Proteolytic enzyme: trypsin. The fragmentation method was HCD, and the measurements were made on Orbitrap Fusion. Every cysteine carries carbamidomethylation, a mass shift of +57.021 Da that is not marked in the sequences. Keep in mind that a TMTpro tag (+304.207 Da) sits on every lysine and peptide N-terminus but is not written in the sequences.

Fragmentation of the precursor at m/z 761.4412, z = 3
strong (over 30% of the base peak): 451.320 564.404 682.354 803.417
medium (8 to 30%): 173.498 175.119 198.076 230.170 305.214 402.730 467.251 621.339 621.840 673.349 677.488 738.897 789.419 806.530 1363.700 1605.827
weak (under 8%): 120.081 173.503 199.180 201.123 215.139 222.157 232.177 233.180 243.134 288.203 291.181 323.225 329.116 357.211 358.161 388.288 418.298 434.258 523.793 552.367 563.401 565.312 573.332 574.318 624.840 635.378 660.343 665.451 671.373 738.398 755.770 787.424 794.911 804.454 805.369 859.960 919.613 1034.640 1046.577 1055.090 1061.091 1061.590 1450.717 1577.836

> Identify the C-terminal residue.
It is lysine (K).

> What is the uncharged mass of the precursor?
Using (m/z − 1.00728) × 3, the mass is 2281.302 Da.

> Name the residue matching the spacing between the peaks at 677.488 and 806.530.
The gap comes to 129.042. The residue that fits is glutamate (E), residue mass 129.043.

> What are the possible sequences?
1) ERVDELTTDLEILK | very strong

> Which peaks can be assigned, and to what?
ion	m/z
LT internal	215.139
EL internal	243.134
cleaved tag	305.214
DEL internal	358.161
b4^2	402.730
b1	434.258
y1	451.320
b5^2	467.251
b6^2	523.793
y2	564.404
b7-H2O^2	565.312
b2-NH3	573.332
b7^2	574.318
b8^2	624.840
b9-H2O^2	673.349
y3	677.488
b9^2	682.354
b10^2	738.897
prec-NH3^3	755.770
b4-NH3	787.424
b11-NH3^2	794.911
b11^2	803.417
b4	804.454
y4	806.530
b12^2	859.960
y5	919.613
y6	1034.640
b6	1046.577
b9	1363.700
a11	1577.836
b11	1605.827

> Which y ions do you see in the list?
y1, y2, y3, y4, y5 and y6.

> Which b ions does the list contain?
b1, b4, b5, b6, b7, b8, b9, b10, b11 and b12.

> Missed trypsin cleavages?
The enzyme failed to cut after R2, giving a count of 1.

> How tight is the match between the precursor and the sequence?
The calculated m/z comes out at 761.4415, for an error of -0.4 ppm.